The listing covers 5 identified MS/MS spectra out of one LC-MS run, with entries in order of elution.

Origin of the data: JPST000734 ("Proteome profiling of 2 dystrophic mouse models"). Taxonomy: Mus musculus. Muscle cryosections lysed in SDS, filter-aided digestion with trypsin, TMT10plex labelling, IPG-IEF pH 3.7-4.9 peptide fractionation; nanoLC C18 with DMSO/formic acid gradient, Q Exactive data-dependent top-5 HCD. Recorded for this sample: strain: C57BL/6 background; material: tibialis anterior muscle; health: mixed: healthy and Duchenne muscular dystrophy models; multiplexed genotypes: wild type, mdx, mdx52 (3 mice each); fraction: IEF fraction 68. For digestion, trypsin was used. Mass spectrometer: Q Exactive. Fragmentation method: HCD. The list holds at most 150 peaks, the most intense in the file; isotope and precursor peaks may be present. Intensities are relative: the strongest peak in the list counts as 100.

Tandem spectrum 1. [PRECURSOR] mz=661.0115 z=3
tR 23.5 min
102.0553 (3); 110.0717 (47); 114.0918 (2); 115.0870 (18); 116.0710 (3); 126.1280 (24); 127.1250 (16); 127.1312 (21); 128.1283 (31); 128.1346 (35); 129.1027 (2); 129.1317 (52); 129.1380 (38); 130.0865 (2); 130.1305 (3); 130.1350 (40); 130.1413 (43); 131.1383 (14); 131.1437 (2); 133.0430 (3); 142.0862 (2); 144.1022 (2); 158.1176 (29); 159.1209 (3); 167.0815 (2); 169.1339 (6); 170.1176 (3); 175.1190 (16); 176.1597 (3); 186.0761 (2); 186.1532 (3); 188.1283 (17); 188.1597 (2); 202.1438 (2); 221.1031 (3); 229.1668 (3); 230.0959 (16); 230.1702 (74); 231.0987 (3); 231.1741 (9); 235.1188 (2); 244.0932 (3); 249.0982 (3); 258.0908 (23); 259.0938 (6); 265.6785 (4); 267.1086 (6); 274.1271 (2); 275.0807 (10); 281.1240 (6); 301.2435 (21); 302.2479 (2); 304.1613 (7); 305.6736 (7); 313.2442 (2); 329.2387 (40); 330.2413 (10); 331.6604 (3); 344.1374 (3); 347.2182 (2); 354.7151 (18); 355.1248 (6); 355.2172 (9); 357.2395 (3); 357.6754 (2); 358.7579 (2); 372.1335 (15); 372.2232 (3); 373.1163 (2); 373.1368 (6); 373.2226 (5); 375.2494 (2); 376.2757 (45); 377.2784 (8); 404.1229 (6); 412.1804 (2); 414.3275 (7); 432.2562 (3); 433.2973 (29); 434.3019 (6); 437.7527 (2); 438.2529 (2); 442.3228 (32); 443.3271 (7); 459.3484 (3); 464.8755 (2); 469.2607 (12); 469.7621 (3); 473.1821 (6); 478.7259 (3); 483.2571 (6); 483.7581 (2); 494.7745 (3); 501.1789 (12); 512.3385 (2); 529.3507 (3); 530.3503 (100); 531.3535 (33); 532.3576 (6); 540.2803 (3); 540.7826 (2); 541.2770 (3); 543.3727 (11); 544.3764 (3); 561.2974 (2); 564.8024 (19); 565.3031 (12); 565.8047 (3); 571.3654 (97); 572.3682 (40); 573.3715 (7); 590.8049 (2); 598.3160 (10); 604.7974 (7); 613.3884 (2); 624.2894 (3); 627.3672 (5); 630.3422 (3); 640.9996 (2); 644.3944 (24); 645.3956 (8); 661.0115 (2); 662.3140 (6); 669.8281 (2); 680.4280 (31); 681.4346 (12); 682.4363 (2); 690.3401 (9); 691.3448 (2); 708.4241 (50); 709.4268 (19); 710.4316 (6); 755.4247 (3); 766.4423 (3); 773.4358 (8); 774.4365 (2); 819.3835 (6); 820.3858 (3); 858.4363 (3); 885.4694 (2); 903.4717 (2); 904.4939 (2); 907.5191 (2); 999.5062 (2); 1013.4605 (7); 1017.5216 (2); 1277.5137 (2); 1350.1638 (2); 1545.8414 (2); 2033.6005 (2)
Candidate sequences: {"[+229.1629]-VIEHPC[+57.0215]NEENPGK[+229.1629]": "high, 99%"}
Calculated mass: 1980.0141 Da
Bonds covered: 11 of 12
Species: Mus musculus
Peak annotations:
imm. E 102.06
imm. H 110.07
reporter 126.13
reporter 127.13
reporter 127.13
reporter 128.13
reporter 128.13
reporter 129.13
reporter 129.14
reporter 130.13
reporter 130.14
reporter 130.14
reporter 131.14
reporter 131.14
imm. C(cam) 133.04
int PC[+57.0215]-CO 230.10
cleaved tag 230.17
int EE-CO 231.10
cleaved tag iso1 231.17
int HP 235.12
int NE 244.09
int EH-H2O 249.10
int PC[+57.0215] 258.09
int EE 259.09
y3++ 265.68
int EH 267.11
int C[+57.0215]N 275.08
a1 301.24
a1 iso1 302.25
b1 329.24
b1 iso1 330.24
b4++ 354.72
int NEE-H2O 355.12
b4++ iso1 355.22
int PC[+57.0215]N 372.13
int NEE 373.14
y1 376.28
y1 iso1 377.28
int C[+57.0215]NE 404.12
a2 414.33
y2 433.30
y2 iso1 434.30
b2 442.32
b2 iso1 443.33
b6++ 483.26
b6++ iso1 483.76
int PC[+57.0215]NE 501.18
y3-H2O 512.34
y3 530.35
y3 iso1 531.35
y3 iso2 532.36
b7++ 540.28
b7++ iso1 540.78
a3 543.37
a3 iso1 544.38
b3 571.37
b3 iso1 572.37
b3 iso2 573.37
b8++ 604.80
y4-NH3 627.37
y4 644.39
y4 iso1 645.40
prec+++ 661.01
a4 680.43
a4 iso1 681.43
a4 iso2 682.44
b4 708.42
b4 iso1 709.43
b4 iso2 710.43
y5-H2O 755.42
y5 773.44
y5 iso1 774.44

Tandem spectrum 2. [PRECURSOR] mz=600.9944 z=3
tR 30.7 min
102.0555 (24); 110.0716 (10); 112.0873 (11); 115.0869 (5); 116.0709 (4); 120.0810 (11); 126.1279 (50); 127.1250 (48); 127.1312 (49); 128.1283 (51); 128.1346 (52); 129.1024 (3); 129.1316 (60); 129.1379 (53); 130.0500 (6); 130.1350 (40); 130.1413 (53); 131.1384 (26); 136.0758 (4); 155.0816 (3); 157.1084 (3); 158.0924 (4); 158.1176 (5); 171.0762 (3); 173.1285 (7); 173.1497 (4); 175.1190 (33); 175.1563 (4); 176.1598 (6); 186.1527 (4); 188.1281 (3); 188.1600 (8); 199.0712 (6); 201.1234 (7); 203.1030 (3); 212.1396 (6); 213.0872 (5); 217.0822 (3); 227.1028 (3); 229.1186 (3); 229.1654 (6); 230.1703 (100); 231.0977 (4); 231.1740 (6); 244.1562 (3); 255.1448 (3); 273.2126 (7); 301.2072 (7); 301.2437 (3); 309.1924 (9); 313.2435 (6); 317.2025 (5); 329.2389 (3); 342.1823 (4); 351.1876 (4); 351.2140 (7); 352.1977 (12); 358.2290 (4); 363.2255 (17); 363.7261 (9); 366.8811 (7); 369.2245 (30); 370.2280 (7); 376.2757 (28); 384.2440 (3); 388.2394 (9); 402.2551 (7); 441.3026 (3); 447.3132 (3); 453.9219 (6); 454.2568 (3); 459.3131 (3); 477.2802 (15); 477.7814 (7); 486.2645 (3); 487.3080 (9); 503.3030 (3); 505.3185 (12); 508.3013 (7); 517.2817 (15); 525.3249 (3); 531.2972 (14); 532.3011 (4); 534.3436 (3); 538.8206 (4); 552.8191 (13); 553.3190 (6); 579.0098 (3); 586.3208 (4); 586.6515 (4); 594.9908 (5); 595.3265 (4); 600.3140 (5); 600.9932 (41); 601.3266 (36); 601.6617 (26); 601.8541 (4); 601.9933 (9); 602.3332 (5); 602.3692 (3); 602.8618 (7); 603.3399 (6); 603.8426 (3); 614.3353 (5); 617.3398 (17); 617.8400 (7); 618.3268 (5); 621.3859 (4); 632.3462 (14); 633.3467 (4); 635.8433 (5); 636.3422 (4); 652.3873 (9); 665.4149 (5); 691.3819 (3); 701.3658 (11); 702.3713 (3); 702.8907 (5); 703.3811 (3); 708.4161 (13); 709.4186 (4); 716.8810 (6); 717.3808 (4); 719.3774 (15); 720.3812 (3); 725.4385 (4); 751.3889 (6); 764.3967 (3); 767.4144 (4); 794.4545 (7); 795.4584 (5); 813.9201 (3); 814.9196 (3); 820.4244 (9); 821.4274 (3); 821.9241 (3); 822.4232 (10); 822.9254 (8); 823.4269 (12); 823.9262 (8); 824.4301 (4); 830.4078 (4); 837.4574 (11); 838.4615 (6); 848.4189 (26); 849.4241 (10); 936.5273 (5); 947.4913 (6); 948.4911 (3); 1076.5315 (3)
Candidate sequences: {"[+229.1629]-ATETSEVESLRPPR": "high, 99%"}
Calculated mass: 1799.9580 Da
Bonds covered: 11 of 13
Species: Mus musculus
Peak annotations:
imm. E 102.06
imm. R-NH3 112.09
reporter 126.13
reporter 127.13
reporter 127.13
reporter 128.13
reporter 128.13
reporter 129.13
reporter 129.14
reporter 130.14
reporter 130.14
reporter 131.14
y1-H2O 157.11
y1-NH3 158.09
y1 175.12
cleaved tag 230.17
cleaved tag iso1 231.17
y2-NH3 255.14
a1 273.21
b1 301.21
y3-H2O 351.21
y3-NH3 352.20
y6++ 363.23
y6++ iso1 363.73
y3 369.22
y3 iso1 370.23
b2-H2O 384.24
b2 402.26
y8++ 477.28
y8++ iso1 477.78
int ESLR 486.26
a3 503.30
y4-NH3 508.30
y4 525.32
b3 531.30
b3 iso1 532.30
prec-H2O+++ 594.99
prec-H2O+++ iso1 595.33
prec+++ 600.99
prec+++ iso1 601.33
prec+++ iso2 601.66
prec+++ iso3 601.99
b4-H2O 614.34
y5-NH3 621.39
b4 632.35
b4 iso1 633.35
y11++ 635.84
y11++ iso1 636.34
a5 691.38
b5-H2O 701.37
b5-H2O iso1 702.37
y6-NH3 708.42
y6-NH3 iso1 709.42
b11++ 716.88
b11++ iso1 717.38
b5 719.38
b5 iso1 720.38
y6 725.44
a6 820.42
a6 iso1 821.43
b6-H2O 830.41
y7-NH3 837.46
y7-NH3 iso1 838.46
b6 848.42
b6 iso1 849.42
y8-NH3 936.53
b7 947.49
b7 iso1 948.49
b8 1076.53

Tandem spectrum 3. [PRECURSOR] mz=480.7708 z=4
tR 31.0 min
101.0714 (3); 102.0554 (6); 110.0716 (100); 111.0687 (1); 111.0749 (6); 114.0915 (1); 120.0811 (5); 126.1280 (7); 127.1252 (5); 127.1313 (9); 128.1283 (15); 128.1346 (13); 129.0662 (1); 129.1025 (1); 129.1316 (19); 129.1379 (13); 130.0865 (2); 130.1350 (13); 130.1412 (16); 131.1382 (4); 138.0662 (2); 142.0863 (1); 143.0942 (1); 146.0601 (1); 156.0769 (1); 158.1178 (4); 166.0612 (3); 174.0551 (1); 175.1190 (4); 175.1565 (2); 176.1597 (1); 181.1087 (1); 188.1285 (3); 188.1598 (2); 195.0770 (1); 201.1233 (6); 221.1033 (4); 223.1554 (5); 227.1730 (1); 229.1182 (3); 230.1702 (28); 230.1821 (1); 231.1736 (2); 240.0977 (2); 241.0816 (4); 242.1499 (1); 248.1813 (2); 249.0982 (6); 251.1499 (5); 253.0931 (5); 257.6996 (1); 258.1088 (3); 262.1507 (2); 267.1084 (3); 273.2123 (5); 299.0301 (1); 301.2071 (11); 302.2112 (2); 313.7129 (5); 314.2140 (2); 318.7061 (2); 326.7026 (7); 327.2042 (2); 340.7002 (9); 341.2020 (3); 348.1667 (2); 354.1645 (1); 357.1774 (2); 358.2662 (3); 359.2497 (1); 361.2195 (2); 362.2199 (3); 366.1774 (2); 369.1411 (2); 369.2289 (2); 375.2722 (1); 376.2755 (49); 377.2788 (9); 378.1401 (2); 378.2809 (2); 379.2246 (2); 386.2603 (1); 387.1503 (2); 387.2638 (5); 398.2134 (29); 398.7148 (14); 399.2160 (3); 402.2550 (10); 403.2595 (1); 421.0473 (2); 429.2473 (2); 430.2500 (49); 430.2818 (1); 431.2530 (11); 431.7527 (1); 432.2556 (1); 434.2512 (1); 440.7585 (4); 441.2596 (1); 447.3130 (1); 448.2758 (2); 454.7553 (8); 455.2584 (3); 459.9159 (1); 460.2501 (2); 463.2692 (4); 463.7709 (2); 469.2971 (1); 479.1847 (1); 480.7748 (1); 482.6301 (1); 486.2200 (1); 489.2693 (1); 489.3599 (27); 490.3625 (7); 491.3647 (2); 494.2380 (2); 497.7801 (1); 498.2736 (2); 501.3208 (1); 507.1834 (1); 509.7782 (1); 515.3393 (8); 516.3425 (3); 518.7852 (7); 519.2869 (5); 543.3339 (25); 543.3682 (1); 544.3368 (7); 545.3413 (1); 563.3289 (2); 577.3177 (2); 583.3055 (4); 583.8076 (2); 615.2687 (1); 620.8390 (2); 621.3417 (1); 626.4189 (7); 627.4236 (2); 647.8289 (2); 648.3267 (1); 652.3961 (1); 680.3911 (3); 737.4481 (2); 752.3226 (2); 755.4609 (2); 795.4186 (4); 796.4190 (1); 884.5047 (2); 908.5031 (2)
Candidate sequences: {"[+229.1629]-AEIHDLQEEHIK[+229.1629]": "high, 99%"}
Calculated mass: 1919.0518 Da
Bonds covered: 11 of 11
Species: Mus musculus
Peak annotations:
imm. Q 101.07
imm. E 102.06
imm. H 110.07
imm. H iso1 111.07
reporter 126.13
reporter 127.13
reporter 127.13
reporter 128.13
reporter 128.13
reporter 129.13
reporter 129.14
reporter 130.14
reporter 130.14
reporter 131.14
int DL-CO 201.12
int IH-CO 223.16
int DL 229.12
cleaved tag 230.17
cleaved tag iso1 231.17
int QE-H2O 240.10
int LQ 242.15
int EH-H2O 249.10
int IH 251.15
int HD 253.09
int QE 258.11
int EH 267.11
a1 273.21
b1 301.21
b1 iso1 302.21
y3++ 313.71
y3++ iso1 314.21
b4++ 340.70
b4++ iso1 341.20
int DLQ 357.18
y1-H2O 358.27
y1-NH3 359.25
int IHD 366.18
int QEE-H2O 369.14
y4-H2O++ 369.23
y1 376.28
y1 iso1 377.28
y1 iso2 378.28
int QEE 387.15
b5++ 398.21
b5++ iso1 398.71
b5++ iso2 399.22
a2 402.26
a2 iso1 403.26
b2 430.25
b2 iso1 431.25
b2 iso2 432.26
b6++ 454.76
b6++ iso1 455.26
y9+++ 459.92
int DLQE 486.22
y2 489.36
y2 iso1 490.36
y2 iso2 491.36
int HDLQ 494.24
y6-H2O++ 497.78
y6-NH3++ 498.27
b7-H2O++ 509.78
a3 515.34
a3 iso1 516.34
b7++ 518.79
b7++ iso1 519.29
b3 543.33
b3 iso1 544.34
b3 iso2 545.34
y7++ 563.33
b8++ 583.31
b8++ iso1 583.81
y8++ 620.84
y8++ iso1 621.34
y3 626.42
y3 iso1 627.42
b9++ 647.83
b9++ iso1 648.33
a4 652.40
b4 680.39
y4-H2O 737.45
y4 755.46
b5 795.42
b5 iso1 796.42
y5 884.50
b6 908.50

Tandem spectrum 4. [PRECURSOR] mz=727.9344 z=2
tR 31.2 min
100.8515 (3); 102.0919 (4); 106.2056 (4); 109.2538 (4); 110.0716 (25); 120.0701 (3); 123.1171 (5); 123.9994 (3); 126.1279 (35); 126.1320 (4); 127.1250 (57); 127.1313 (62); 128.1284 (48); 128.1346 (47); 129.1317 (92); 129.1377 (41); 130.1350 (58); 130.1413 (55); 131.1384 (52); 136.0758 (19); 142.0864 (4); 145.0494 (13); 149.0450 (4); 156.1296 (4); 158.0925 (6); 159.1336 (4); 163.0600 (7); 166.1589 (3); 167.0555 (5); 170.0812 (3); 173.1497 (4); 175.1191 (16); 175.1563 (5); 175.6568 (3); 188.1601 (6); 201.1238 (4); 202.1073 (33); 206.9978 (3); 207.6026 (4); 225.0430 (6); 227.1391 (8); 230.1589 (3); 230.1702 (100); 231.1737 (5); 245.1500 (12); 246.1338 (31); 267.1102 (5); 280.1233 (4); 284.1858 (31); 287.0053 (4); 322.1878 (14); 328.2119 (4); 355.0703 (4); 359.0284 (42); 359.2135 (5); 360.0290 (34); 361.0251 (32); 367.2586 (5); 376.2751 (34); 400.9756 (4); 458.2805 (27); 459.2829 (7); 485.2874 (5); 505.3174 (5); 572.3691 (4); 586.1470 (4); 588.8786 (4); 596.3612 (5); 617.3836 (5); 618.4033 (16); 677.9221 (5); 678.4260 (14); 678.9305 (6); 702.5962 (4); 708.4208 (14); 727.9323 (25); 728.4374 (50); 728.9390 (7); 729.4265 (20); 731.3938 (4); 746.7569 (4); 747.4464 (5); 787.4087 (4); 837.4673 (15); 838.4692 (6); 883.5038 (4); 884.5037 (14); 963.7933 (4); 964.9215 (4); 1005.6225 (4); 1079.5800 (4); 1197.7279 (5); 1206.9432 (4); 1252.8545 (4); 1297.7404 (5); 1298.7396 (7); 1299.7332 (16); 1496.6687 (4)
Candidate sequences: {"[+229.1629]-DIIHELEK[+229.1629]": "high, 99%"}
Calculated mass: 1453.8546 Da
Bonds covered: 6 of 7
Species: Mus musculus
Peak annotations:
imm. H 110.07
reporter 126.13
reporter 126.13
reporter 127.13
reporter 127.13
reporter 128.13
reporter 128.13
reporter 129.13
reporter 129.14
reporter 130.14
reporter 130.14
reporter 131.14
cleaved tag 230.17
cleaved tag iso1 231.17
y1 376.28
b2 458.28
b2 iso1 459.28
y2 505.32
y3 618.40
b4 708.42
prec++ 727.93
y4 747.45
b5 837.47
b5 iso1 838.47
y5 884.50
b7 1079.58

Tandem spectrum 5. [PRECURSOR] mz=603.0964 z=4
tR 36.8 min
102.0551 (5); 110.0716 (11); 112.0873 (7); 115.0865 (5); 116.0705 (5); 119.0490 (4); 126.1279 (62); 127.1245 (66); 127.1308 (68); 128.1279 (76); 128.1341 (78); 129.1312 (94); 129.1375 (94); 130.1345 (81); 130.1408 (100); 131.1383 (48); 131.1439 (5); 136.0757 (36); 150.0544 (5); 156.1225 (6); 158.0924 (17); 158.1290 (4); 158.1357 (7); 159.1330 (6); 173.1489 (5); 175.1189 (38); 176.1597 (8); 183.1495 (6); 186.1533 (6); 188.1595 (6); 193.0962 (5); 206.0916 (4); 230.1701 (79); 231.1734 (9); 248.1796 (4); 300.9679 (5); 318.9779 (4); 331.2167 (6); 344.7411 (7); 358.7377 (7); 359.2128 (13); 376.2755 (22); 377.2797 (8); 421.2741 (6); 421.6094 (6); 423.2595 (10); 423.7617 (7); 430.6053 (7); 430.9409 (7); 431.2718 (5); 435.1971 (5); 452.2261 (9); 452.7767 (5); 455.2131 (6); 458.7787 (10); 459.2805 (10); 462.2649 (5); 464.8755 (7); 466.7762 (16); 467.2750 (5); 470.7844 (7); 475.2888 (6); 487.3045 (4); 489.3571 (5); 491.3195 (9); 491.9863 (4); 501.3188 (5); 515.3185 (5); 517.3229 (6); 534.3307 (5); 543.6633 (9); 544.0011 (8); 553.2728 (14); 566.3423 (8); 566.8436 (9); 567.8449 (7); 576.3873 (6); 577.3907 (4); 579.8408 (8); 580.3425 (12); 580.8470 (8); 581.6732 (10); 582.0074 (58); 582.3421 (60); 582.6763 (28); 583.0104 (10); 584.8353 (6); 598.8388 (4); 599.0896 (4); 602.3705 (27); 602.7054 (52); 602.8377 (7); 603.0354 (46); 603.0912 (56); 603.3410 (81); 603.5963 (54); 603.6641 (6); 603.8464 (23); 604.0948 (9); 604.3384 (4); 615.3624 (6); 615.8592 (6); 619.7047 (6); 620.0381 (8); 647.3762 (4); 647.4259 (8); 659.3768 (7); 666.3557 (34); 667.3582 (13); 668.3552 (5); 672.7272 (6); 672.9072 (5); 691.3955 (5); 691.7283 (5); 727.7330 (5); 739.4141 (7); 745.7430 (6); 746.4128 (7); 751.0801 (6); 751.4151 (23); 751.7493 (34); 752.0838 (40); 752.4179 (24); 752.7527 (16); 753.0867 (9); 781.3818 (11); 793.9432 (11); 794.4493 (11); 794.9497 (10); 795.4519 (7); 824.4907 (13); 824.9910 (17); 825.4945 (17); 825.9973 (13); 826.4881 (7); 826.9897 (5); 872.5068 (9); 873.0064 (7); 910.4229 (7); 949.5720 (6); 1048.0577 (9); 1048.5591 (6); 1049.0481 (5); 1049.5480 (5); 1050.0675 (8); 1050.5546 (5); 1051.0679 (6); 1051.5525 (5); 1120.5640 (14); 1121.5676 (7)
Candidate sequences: {"[+229.1629]-EK[+229.1629]SEK[+229.1629]PLEDLTGGYR": "high, 99%"}
Calculated mass: 2408.3520 Da
Bonds covered: 11 of 14
Species: Mus musculus
Peak annotations:
imm. E 102.06
imm. R-NH3 112.09
reporter 126.13
reporter 127.12
reporter 127.13
reporter 128.13
reporter 128.13
reporter 129.13
reporter 129.14
reporter 130.13
reporter 130.14
reporter 131.14
reporter 131.14
imm. Y 136.08
y1-NH3 158.09
y1 175.12
cleaved tag 230.17
cleaved tag iso1 231.17
a1 331.22
b2++ 358.74
b1 359.21
b5+++ 430.61
b5+++ iso1 430.94
b5+++ iso2 431.27
y4-NH3 435.20
y4 452.23
int PLED 455.21
b4++ 466.78
b4++ iso1 467.28
b8+++ 543.66
b8+++ iso1 544.00
y5 553.27
b9+++ 582.01
b9+++ iso1 582.34
b9+++ iso2 582.68
b9+++ iso3 583.01
prec-NH3++++ 598.84
prec-NH3++++ iso1 599.09
prec++++ 603.09
prec++++ iso1 603.34
prec++++ iso2 603.60
prec++++ iso3 603.85
b10+++ 619.70
b10+++ iso1 620.04
y6 666.36
y6 iso1 667.36
y6 iso2 668.36
b13+++ 691.40
b13+++ iso1 691.73
y11++ 739.41
y7 781.38
b9++ 872.51
b9++ iso1 873.01
y8 910.42
y10 1120.56
y10 iso1 1121.57